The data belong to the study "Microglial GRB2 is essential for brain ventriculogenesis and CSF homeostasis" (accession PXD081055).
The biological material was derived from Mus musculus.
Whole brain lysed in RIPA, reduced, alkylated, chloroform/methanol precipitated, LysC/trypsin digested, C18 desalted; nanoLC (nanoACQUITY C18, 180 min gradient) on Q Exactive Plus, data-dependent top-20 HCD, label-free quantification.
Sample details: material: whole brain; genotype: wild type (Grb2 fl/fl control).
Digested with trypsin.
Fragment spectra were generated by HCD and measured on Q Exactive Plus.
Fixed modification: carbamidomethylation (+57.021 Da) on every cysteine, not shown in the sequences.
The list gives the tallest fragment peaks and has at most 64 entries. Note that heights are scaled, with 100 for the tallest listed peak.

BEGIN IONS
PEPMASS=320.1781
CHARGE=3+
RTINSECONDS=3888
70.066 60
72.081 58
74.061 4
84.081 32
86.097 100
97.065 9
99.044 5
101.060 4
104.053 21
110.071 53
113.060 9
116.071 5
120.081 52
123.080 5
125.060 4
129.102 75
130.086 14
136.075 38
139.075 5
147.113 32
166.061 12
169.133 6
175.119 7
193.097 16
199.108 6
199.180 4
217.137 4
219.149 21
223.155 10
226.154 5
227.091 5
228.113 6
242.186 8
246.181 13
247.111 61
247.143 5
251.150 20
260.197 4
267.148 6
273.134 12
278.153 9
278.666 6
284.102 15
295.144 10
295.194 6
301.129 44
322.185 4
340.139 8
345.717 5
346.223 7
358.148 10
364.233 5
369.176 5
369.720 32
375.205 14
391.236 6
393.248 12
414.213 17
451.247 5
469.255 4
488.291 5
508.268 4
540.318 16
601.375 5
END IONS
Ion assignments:
70.066,P immonium
84.081,K-NH3 immonium
86.097,L/I immonium
104.053,M immonium
110.071,H immonium
136.075,Y immonium
193.097,a2
247.111,y2
340.139,b3-H2O
358.148,b3
364.233,internal HLL
369.720,y6^2+
375.205,y3
414.213,internal YHL
451.247,y7^2+
488.291,y4
601.375,y5
Plausible peptides:
1) GYHLLKPM: 0.99
PTMs: none | Calculated mass: 957.5106 Da | Precursor error: +1.9 ppm | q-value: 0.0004 | Source protein: Synaptic vesicle membrane protein VAT-1 homolog (Vat1, Q62465) | Position in protein: 285-292 | Organism: Mus musculus